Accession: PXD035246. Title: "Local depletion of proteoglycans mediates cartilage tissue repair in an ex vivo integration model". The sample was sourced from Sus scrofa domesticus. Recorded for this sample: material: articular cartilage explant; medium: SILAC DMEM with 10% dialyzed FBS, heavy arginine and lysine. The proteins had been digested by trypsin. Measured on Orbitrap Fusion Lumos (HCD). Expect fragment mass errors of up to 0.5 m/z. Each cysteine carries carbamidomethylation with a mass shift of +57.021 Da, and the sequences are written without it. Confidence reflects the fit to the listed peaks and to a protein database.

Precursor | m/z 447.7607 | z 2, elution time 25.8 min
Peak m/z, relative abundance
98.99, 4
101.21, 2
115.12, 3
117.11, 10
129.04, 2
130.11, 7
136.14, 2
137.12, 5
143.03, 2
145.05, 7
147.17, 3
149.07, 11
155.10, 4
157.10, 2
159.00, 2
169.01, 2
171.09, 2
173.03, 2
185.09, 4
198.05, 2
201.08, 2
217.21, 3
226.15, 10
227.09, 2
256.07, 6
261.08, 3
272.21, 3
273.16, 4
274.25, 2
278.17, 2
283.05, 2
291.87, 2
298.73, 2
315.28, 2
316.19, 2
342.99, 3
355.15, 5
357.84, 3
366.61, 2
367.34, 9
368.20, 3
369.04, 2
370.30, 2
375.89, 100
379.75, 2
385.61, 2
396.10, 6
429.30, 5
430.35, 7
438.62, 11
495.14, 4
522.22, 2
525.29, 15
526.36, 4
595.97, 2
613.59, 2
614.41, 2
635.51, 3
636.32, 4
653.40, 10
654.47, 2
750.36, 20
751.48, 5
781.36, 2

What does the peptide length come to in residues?
Its length is 9 residues.

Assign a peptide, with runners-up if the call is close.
{"GSPQGLVTK(+8)": "99%"}

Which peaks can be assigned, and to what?
155.10	y1
256.07	y2
355.15	y3
525.29	y5
653.40	y6
750.36	y7
375.89	y7++
145.05	b2
137.12	y1-H2O
636.32	y6-NH3
117.11	a2
226.15	y4-H2O++ or y4-NH3++
438.62	p-H2O++
526.36	y5 13C
654.47	y6 13C
751.48	y7 13C

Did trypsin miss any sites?
Zero.

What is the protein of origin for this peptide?
Collagen alpha-1(XII) chain (COL12A1, A0A4X1UX90), residues 907 to 915 (other genes whose proteins hold it: 2).